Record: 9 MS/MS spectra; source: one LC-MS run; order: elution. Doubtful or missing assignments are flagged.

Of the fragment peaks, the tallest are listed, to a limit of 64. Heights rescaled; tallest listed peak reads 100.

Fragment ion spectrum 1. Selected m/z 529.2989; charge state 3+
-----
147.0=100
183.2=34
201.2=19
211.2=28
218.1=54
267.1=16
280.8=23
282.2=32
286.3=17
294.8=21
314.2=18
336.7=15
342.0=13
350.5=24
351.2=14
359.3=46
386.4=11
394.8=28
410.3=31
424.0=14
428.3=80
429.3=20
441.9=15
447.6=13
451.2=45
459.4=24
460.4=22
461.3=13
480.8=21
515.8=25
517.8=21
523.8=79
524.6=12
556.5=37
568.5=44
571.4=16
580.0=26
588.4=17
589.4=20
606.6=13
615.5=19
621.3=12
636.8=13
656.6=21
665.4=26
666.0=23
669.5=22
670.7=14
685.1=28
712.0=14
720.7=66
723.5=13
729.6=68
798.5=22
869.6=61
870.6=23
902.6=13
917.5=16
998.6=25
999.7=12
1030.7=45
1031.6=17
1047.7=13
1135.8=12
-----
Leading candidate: NKLAELEEALQ[+0.9840]KAK [95%]
Formula: C69H120N18O24; Calculated mass: 1584.8723 Da; Matched intensity: 39%; Backbone bonds with an ion: 6 of 13; Protein: Keratin, type II cytoskeletal 5 (KRT5, P13647); Protein's organism: Homo sapiens
Peak annotations: {"y(1)+": 147.0, "y(2)-NH3+": 201.2, "y(2)+": 218.1, "y(5)++": 294.8, "y(7)++": 394.8, "y(8)++": 459.4, "y(9)++": 515.8, "prec-H2O+++": 523.8, "b(5)+ or b(10)++": 556.5, "y(10)-H2O++ or y(5)-NH3+": 571.4, "y(5)+": 588.4, "b(6)+": 669.5, "b(12)++": 685.1, "b(13)++": 720.7, "b(7)+": 798.5, "y(8)+": 917.5, "b(9)+": 998.6, "b(9)+ 13C": 999.7, "y(9)+": 1030.7, "y(9)+ 13C": 1031.6}

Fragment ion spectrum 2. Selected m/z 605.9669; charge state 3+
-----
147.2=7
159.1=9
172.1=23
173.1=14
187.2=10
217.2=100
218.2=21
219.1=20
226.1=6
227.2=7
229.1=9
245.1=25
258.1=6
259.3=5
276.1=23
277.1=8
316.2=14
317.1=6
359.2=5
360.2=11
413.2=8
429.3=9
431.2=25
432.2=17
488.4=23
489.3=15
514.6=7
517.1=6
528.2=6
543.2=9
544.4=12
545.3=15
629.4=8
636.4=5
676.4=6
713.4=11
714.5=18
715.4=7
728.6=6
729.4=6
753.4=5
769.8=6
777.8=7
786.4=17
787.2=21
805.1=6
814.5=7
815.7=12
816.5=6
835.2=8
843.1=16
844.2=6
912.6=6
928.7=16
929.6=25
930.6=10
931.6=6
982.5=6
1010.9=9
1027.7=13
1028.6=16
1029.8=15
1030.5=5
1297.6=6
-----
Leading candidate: MLDAEDIVN[+0.9840]TPKPDEK [60%] / MLDAEDIVNTPKPDEK picked at isotope +1 [15%]
The 1 Da shift has two readings: isotope or deamidation.
Peak annotations, assuming the first: {"y(1)+": 147.2, "a(2)+": 217.2, "b(2)-H2O+": 227.2, "b(2)+": 245.1, "y(2)-H2O+": 258.1, "y(2)+": 276.1, "b(3)+": 360.2, "b(4)-H2O+": 413.2, "b(4)+": 431.2, "y(4)+": 488.4, "b(10)-H2O++ or b(5)-NH3+": 543.2, "y(6)+ or b(13)++": 713.4, "y(14)++": 786.4, "y(7)+": 814.5, "y(15)++": 843.1, "y(8)-NH3+": 912.6, "y(8)+": 929.6, "y(8)+ 13C": 930.6, "y(9)+": 1028.6}

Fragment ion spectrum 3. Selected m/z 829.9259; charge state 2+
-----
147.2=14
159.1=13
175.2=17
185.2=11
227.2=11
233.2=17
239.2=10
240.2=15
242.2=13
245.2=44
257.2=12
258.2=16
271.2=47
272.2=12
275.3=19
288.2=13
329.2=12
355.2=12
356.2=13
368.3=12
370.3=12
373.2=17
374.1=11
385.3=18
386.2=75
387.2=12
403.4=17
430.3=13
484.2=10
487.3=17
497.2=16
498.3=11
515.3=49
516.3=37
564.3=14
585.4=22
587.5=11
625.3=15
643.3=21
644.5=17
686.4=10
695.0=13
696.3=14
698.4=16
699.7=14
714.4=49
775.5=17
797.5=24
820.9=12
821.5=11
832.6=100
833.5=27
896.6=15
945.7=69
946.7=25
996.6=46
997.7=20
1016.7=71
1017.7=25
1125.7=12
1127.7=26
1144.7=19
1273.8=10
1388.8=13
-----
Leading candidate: [+27.9949]-IEDEQALGMQLQKK [85%]
Formula: C70H119N19O25S; Calculated mass: 1657.8345 Da; Matched intensity: 60%; Backbone bonds with an ion: 11 of 13; Protein: Myosin-1 (MYH1, P12882); Protein's organism: Homo sapiens
Peak annotations: {"y(1)+": 147.2, "y(2)-H2O+": 257.2, "b(2)+": 271.2, "y(2)+": 275.3, "b(3)-H2O+": 368.3, "y(3)-H2O+": 385.3, "b(3)+": 386.2, "b(3)+ 13C": 387.2, "y(3)+": 403.4, "a(4)+": 487.3, "b(4)-H2O+": 497.2, "b(4)+": 515.3, "b(5)-H2O+": 625.3, "b(5)+": 643.3, "y(5)+": 644.5, "y(12)++": 695.0, "b(6)-H2O+": 696.3, "b(6)+": 714.4, "y(6)+": 775.5, "prec-H2O++": 820.9, "y(7)+": 832.6, "y(7)+ 13C": 833.5, "y(8)+": 945.7, "y(8)+ 13C": 946.7, "y(9)+": 1016.7, "y(9)+ 13C": 1017.7, "y(10)-NH3+": 1127.7, "y(10)+": 1144.7, "y(11)+": 1273.8, "y(12)+": 1388.8}

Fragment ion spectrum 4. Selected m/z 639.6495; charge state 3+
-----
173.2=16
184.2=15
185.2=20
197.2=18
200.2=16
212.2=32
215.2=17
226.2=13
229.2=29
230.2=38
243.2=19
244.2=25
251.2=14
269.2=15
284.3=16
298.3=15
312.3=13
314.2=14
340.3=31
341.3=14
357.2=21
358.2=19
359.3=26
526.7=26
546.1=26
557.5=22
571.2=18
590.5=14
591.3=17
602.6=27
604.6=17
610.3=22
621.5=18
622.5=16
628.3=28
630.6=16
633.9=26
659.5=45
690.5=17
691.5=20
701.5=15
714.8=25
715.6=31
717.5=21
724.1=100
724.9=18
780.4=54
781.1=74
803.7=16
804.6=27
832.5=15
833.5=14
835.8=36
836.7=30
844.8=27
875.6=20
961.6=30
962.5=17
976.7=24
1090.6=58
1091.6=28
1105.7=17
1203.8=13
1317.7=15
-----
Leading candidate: AGTQIENIEEDFRD[-18.0106]GLK [80%]
Peak annotations: {"b(3)-H2O+": 212.2, "b(3)+": 230.2, "y(2)-NH3+": 243.2, "b(4)-H2O+": 340.3, "y(6)++": 359.3, "y(9)++": 546.1, "y(10)++": 602.6, "prec-H2O+++": 633.9, "y(11)++": 659.5, "y(6)+": 717.5, "y(12)++": 724.1, "y(13)++": 780.4, "y(7)+": 832.5, "y(14)++": 844.8, "y(8)+": 961.6, "y(8)+ 13C": 962.5, "y(9)+": 1090.6, "y(9)+ 13C": 1091.6, "y(10)+": 1203.8, "y(11)+": 1317.7}

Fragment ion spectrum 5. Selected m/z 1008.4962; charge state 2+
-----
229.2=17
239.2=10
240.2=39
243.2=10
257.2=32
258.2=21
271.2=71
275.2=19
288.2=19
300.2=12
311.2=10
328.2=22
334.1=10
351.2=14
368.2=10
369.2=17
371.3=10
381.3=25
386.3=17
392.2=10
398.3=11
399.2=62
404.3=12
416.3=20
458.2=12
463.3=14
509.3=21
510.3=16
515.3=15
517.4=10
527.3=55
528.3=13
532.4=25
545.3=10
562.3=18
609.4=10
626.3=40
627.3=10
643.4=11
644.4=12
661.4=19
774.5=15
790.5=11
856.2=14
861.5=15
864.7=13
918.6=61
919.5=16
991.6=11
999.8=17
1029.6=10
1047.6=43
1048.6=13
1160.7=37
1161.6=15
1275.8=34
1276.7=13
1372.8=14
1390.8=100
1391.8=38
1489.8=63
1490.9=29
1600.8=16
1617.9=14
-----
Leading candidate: [+27.9949]-LEQQVDDLEGSLEQEKK [85%]
Formula: C84H138N22O35; Calculated mass: 2014.9695 Da; Matched intensity: 74%; Backbone bonds with an ion: 14 of 16
Peak annotations: {"a(2)+": 243.2, "y(2)-H2O+": 257.2, "b(2)+": 271.2, "y(2)+": 275.2, "a(3)+": 371.3, "b(3)-H2O+": 381.3, "y(3)-H2O+": 386.3, "b(3)+": 399.2, "y(3)+": 404.3, "b(4)-H2O+": 509.3, "y(4)-NH3+ or y(9)-H2O++": 515.3, "b(4)+": 527.3, "b(4)+ 13C": 528.3, "y(4)+": 532.4, "b(5)-NH3+": 609.4, "b(5)+": 626.3, "b(5)+ 13C": 627.3, "y(5)-H2O+": 643.4, "y(5)-NH3+": 644.4, "y(5)+": 661.4, "y(6)+": 774.5, "y(7)+": 861.5, "y(8)+": 918.6, "y(8)+ 13C": 919.5, "prec-H2O++": 999.8, "y(9)-H2O+": 1029.6, "y(9)+": 1047.6, "y(9)+ 13C": 1048.6, "y(10)+": 1160.7, "y(10)+ 13C": 1161.6, "y(11)+": 1275.8, "y(11)+ 13C": 1276.7, "y(12)-H2O+": 1372.8, "y(12)+": 1390.8, "y(12)+ 13C": 1391.8, "y(13)+": 1489.8, "y(13)+ 13C": 1490.9, "y(14)-NH3+": 1600.8, "y(14)+": 1617.9}

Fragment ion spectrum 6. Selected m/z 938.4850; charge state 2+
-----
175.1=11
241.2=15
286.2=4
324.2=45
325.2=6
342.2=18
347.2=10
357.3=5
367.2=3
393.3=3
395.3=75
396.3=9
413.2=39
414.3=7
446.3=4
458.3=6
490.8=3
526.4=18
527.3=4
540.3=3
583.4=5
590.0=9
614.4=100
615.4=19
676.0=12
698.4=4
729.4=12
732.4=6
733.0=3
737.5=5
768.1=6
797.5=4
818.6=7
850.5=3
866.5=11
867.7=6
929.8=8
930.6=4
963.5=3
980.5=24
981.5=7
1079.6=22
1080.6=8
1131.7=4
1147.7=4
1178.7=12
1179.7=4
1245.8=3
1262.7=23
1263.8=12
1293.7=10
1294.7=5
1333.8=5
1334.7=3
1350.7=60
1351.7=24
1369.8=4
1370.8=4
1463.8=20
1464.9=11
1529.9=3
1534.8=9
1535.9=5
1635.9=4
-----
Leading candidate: [+27.9949]-LVTAIGDVVNHDPAVGDR [85%]
Formula: C80H130N24O28; Calculated mass: 1874.9486 Da; Matched intensity: 92%; Backbone bonds with an ion: 14 of 17; Protein: Glycogen phosphorylase, muscle form (PYGM, P11217); Protein's organism: Homo sapiens
Peak annotations: {"y(1)+": 175.1, "b(2)+": 241.2, "b(3)-H2O+": 324.2, "b(3)+": 342.2, "y(3)+": 347.2, "b(4)-H2O+": 395.3, "b(4)-H2O+ 13C": 396.3, "b(4)+": 413.2, "b(4)+ 13C": 414.3, "y(4)+": 446.3, "y(9)++": 490.8, "b(5)+": 526.4, "b(5)+ 13C": 527.3, "y(10)++": 540.3, "b(6)+": 583.4, "y(11)++": 590.0, "y(6)+": 614.4, "y(6)+ 13C": 615.4, "y(13)++": 676.0, "b(7)+": 698.4, "y(7)+": 729.4, "y(14)++": 732.4, "y(15)++": 768.1, "b(8)+": 797.5, "y(16)++": 818.6, "y(8)+": 866.5, "y(8)+ 13C": 867.7, "y(9)-NH3+": 963.5, "y(9)+": 980.5, "y(9)+ 13C": 981.5, "y(10)+": 1079.6, "y(10)+ 13C": 1080.6, "b(11)+": 1147.7, "y(11)+": 1178.7, "y(11)+ 13C": 1179.7, "b(12)-NH3+": 1245.8, "b(12)+": 1262.7, "b(12)+ 13C": 1263.8, "y(12)+": 1293.7, "y(12)+ 13C": 1294.7, "y(13)-NH3+": 1333.8, "y(13)-NH3+ 13C": 1334.7, "y(13)+": 1350.7, "y(13)+ 13C": 1351.7, "y(14)+": 1463.8, "y(14)+ 13C": 1464.9, "b(15)+": 1529.9, "y(15)+": 1534.8, "y(15)+ 13C": 1535.9, "y(16)+": 1635.9}

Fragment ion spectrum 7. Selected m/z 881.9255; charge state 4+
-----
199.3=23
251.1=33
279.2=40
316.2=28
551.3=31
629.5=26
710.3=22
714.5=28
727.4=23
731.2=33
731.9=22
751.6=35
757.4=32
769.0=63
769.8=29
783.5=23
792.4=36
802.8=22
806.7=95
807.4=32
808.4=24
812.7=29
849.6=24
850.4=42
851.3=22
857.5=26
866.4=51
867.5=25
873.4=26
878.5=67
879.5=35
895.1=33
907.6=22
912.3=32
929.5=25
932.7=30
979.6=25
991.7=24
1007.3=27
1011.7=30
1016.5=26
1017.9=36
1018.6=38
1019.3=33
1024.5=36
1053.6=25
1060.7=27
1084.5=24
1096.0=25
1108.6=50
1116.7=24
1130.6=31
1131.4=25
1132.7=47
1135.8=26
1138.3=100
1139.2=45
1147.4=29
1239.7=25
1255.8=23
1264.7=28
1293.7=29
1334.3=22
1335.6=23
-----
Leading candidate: MFLQHGC[+47.9847]NEILRPDMLTALYNSHMWSQIK [80%]
Peak annotations: {"a(2)+": 251.1, "b(2)+": 279.2, "b(6)+": 714.5, "y(18)+++": 731.2, "y(19)+++": 769.0, "y(6)+": 792.4, "y(20)+++": 806.7, "y(21)+++": 849.6, "b(22)+++": 866.4, "y(15)++": 912.3, "y(7)+": 929.5, "b(8)+": 979.6, "y(8)+": 1016.5, "y(17)++ or b(25)+++": 1017.9, "b(17)++": 1024.5, "y(18)++": 1096.0, "b(9)+": 1108.6, "b(19)++": 1116.7, "y(9)+": 1130.6, "y(9)+ 13C": 1131.4, "y(21)-H2O++": 1264.7, "y(10)+": 1293.7}

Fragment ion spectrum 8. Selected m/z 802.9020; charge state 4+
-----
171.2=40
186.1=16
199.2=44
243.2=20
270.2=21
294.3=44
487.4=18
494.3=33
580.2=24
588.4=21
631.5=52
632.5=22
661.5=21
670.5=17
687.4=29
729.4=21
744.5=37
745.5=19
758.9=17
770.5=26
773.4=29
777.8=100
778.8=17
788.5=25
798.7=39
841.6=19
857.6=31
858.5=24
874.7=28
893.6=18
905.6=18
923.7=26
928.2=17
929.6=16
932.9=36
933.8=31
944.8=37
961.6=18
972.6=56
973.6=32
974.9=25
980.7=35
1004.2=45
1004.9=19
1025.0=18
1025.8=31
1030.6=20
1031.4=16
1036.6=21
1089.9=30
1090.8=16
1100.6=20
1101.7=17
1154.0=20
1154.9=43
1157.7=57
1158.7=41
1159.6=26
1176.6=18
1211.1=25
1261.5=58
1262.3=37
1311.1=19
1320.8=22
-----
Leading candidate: TPAGNFVTLEEGKGDLEEYGQDLLHTVFK picked at isotope +1 [60%] / TPAGNFVTLEEGKGDLEEYGQ[+0.9840]DLLHTVFK [20%]
The 1 Da shift has two readings: isotope or deamidation.
Protein: Nicotinamide phosphoribosyltransferase (NAMPT, P43490); Protein's organism: Homo sapiens
Peak annotations, assuming the first: {"a(2)+": 171.2, "b(2)+": 199.2, "b(3)+": 270.2, "y(2)+": 294.3, "y(4)+": 494.3, "b(6)+": 588.4, "y(5)+": 631.5, "y(5)+ 13C": 632.5, "b(7)+": 687.4, "y(6)+": 744.5, "y(6)+ 13C": 745.5, "b(15)++": 758.9, "b(8)-H2O+": 770.5, "b(8)+": 788.5, "y(7)+": 857.6, "b(25)+++": 905.6, "y(16)++": 932.9, "b(18)++": 944.8, "y(8)+": 972.6, "y(8)+ 13C": 973.6, "y(27)+++": 1004.2, "y(18)++": 1025.0, "b(10)+": 1030.6, "b(10)+ 13C": 1031.4, "y(28)+++": 1036.6, "y(19)++": 1089.9, "y(9)+": 1100.6, "y(9)+ 13C": 1101.7, "y(20)++": 1154.0, "y(10)+": 1157.7, "y(10)+ 13C": 1158.7, "y(22)++": 1261.5, "y(23)++": 1311.1, "y(11)+": 1320.8}

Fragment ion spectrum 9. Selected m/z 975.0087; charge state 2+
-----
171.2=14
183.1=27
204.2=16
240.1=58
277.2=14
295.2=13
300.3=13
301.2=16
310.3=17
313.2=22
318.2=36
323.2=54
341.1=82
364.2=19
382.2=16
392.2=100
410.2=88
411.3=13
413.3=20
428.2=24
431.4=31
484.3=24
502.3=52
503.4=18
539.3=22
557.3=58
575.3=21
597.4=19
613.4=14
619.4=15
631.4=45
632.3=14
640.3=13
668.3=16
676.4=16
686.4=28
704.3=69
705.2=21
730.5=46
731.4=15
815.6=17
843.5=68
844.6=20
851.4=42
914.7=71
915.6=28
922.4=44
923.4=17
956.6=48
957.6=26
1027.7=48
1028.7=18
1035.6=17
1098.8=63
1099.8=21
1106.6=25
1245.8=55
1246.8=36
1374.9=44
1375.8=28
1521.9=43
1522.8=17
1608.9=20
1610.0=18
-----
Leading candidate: [+27.9949]-GPGTSFEFALAIVEALNGK [90%]
Formula: C89H137N21O28; Calculated mass: 1947.9942 Da; Matched intensity: 82%; Backbone bonds with an ion: 16 of 18; Protein: Parkinson disease protein 7 (PARK7, Q99497); Protein's organism: Homo sapiens
Peak annotations: {"b(2)+": 183.1, "y(2)+": 204.2, "b(3)+": 240.1, "y(3)-H2O+": 300.3, "y(3)-NH3+": 301.2, "a(4)+": 313.2, "y(3)+": 318.2, "b(4)-H2O+": 323.2, "b(4)+": 341.1, "b(5)-H2O+": 410.2, "b(5)-H2O+ 13C": 411.3, "y(4)-H2O+": 413.3, "b(5)+": 428.2, "y(4)+": 431.4, "y(5)-H2O+": 484.3, "y(5)+": 502.3, "y(5)+ 13C": 503.4, "b(6)-H2O+": 557.3, "b(6)+": 575.3, "y(6)-H2O+": 613.4, "y(6)+": 631.4, "y(6)+ 13C": 632.3, "a(7)+": 676.4, "b(7)-H2O+": 686.4, "b(7)+": 704.3, "b(7)+ 13C": 705.2, "y(7)+": 730.5, "y(7)+ 13C": 731.4, "y(8)+": 843.5, "y(8)+ 13C": 844.6, "b(8)+": 851.4, "y(9)+": 914.7, "y(9)+ 13C": 915.6, "b(9)+": 922.4, "b(9)+ 13C": 923.4, "y(10)+": 1027.7, "y(10)+ 13C": 1028.7, "b(10)+": 1035.6, "y(11)+": 1098.8, "y(11)+ 13C": 1099.8, "b(11)+": 1106.6, "y(12)+": 1245.8, "y(12)+ 13C": 1246.8, "y(13)+": 1374.9, "y(13)+ 13C": 1375.8, "y(14)+": 1521.9, "y(14)+ 13C": 1522.8, "y(15)+": 1608.9, "y(15)+ 13C": 1610.0}

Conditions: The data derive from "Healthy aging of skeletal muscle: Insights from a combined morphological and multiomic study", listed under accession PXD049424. The sample was taken from Homo sapiens. Recorded for this sample: material: skeletal muscle biopsy; clinical group: healthy (no neuromuscular disorder); extract: whole tissue protein lysate, tryptic digest. The digesting enzyme was trypsin. Fragmentation by HCD; spectra measured on Orbitrap Fusion Lumos. The fragment scans are low resolution (about ±0.5 m/z).